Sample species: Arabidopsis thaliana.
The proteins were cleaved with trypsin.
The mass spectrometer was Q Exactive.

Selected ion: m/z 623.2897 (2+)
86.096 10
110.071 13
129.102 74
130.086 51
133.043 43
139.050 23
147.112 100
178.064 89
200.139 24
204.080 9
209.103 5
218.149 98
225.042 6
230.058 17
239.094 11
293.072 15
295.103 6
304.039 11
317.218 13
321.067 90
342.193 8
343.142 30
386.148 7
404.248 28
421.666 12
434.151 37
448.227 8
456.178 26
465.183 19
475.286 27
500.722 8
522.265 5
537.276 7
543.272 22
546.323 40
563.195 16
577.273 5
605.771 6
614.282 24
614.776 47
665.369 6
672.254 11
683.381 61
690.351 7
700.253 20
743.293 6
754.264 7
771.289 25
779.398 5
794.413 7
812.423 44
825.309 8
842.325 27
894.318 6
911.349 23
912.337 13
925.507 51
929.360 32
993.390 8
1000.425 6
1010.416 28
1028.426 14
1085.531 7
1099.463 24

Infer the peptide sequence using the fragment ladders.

Neutral mass 1244.565 Da (precursor m/z 623.2897, 2+).

Here is the y series, read from the C-terminus and starting from water plus a proton (19.018):
y1 147.112: +128.094 = K
y2 218.149: +71.037 = A
y3 317.218: +99.069 = V
y4 404.248: +87.030 = S
y5 475.286: +71.038 = A
y6 546.323: +71.037 = A
y7 683.381: +137.058 = H
y8 812.423: +129.042 = E
y9 925.507: +113.084 = L/I
y10 1085.531: +160.024 = C(+57.02)
From the last y ion up to MH+: 160.04 = C(+57.02)

The b-ion series, read from the N-terminus, with a start of 1.007 (one proton):
b2 321.067: +320.060 = possibly C(+57.02) + C(+57.02)
b3 434.151: +113.084 = L/I
b4 563.195: +129.044 = E
b5 700.253: +137.058 = H
b6 771.289: +71.036 = A
b7 842.325: +71.036 = A
b8 929.360: +87.035 = S
b9 1028.426: +99.066 = V
b10 1099.463: +71.037 = A
Last b ion to whole peptide (MH+, less water): 128.10 = K

The peptide assignment is C(cam)C(cam)LEHAASVAK, for which the calculated mass is 1244.564 Da. The ladders do not distinguish L from I.

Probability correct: 99%
Fragment assignments:
m/z 86.096: immonium L/I
m/z 110.071: immonium H
m/z 129.102: y1-H2O
m/z 130.086: y1-NH3
m/z 133.043: a1
m/z 147.112: y1
m/z 200.139: y2-H2O
m/z 209.103: int HA
m/z 218.149: y2
m/z 293.072: a2
m/z 317.218: y3
m/z 321.067: b2
m/z 342.193: y7++
m/z 386.148: b6++
m/z 404.248: y4
m/z 421.666: b7++
m/z 434.151: b3
m/z 456.178: b8-H2O++
m/z 465.183: b8++
m/z 475.286: y5
m/z 543.272: y10++
m/z 546.323: y6
m/z 563.195: b4
m/z 614.282: parent-H2O++
m/z 614.776: parent-NH3++
m/z 665.369: y7-H2O
m/z 672.254: a5
m/z 683.381: y7
m/z 700.253: b5
m/z 743.293: a6
m/z 771.289: b6
m/z 794.413: y8-H2O
m/z 812.423: y8
m/z 842.325: b7
m/z 911.349: b8-H2O
m/z 925.507: y9
m/z 929.360: b8
m/z 1000.425: a9
m/z 1010.416: b9-H2O
m/z 1028.426: b9
m/z 1085.531: y10
m/z 1099.463: b10